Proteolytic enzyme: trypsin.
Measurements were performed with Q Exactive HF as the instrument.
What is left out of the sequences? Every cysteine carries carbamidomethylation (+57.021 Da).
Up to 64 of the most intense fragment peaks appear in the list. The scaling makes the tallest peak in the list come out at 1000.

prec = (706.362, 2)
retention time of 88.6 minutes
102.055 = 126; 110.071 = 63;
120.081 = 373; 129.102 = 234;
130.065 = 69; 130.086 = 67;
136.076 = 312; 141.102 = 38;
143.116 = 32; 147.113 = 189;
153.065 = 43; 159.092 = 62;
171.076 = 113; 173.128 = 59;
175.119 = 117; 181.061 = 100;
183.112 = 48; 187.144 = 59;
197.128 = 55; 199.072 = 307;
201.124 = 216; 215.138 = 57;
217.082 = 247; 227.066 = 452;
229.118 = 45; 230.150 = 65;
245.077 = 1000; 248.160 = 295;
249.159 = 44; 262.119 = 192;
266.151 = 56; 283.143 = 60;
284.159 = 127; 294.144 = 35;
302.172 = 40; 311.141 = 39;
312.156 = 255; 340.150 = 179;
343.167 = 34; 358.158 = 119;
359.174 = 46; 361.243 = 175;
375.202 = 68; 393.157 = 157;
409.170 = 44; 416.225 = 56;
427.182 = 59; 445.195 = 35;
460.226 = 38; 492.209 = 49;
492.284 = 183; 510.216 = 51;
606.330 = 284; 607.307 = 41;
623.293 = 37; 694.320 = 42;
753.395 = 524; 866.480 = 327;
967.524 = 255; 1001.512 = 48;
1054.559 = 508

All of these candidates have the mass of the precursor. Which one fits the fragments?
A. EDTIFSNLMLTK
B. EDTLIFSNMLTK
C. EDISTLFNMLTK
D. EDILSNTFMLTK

Answer: C
Matched ions (b and y): 5 for A, 6 for B, 12 for C and 7 for D.

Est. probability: 0.99
Peak identities: [(245.077, "b2"), (753.395, "y6"), (1054.559, "y9"), (227.066, "b2-H2O"), (120.081, "immonium F"), (866.480, "y7"), (248.160, "y2"), (606.330, "y5"), (967.524, "y8"), (217.082, "a2"), (129.102, "y1-H2O"), (201.124, "int(IS)"), (262.119, "int(FN)"), (147.113, "y1"), (492.284, "y4"), (340.150, "b3-H2O"), (361.243, "y3"), (393.157, "int(FNM)"), (284.159, "int(IST-H2O)"), (102.055, "a1"), (358.158, "b3"), (375.202, "int(LFN)"), (130.086, "y1-NH3"), (230.150, "y2-H2O"), (187.144, "int(TL-CO)"), (427.182, "b4-H2O"), (173.128, "int(IS-CO)"), (215.138, "int(TL)"), (197.128, "int(TL-H2O)"), (183.112, "int(IS-H2O)"), (359.174, "int(NML)"), (229.118, "int(DI)"), (302.172, "int(IST)"), (460.226, "int(NMLT)"), (445.195, "b4")]